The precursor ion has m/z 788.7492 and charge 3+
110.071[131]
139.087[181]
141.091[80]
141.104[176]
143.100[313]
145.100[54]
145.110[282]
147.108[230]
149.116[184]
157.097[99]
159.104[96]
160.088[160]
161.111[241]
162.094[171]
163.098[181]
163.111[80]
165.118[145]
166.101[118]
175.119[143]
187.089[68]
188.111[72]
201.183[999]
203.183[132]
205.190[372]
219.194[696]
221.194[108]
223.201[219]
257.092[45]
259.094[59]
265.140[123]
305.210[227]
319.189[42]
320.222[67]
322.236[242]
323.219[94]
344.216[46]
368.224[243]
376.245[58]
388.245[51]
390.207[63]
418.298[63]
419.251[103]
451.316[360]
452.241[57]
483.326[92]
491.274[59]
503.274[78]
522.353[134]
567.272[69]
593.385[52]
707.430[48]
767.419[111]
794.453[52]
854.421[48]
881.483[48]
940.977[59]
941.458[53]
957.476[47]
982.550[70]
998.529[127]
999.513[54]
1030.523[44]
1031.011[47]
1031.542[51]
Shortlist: {"(itraq8)-M(ox)DENRFVAVTSSNAAK(itraq8)": "90%"}
Modifications: an iTRAQ 8-plex tag on the N-terminus, oxidation on M1 and an iTRAQ 8-plex tag on K16
Calculated mass: 2363.2365 Da
Precursor error: -4.5 ppm
Matched intensity: 15%
Order not fixed by the main ion series: E3-V9
Peak identities: cleaved tag = 305.210, y1 = 451.316, b1 = 452.241, b2-CH4SO = 503.274, y2 = 522.353, b2 = 567.272, y3 = 593.385, y4 = 707.430, precursor-CH4SO 3+ = 767.419, y5 = 794.453, y6 = 881.483, b15 2+ = 957.476, y7 = 982.550

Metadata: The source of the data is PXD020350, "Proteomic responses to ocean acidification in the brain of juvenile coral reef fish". The sample is from Acanthochromis polyacanthus. Conditions of this sample: material: whole brain; time: juvenile, 5 weeks old; extract: protein, tryptic peptides, SCX fractionated; mixed channels: control and elevated CO2 (short-term, long-term, inter-generational) for sensitive and tolerant parental phenotypes. Proteolytic enzyme: trypsin. Instrument | Q Exactive HF.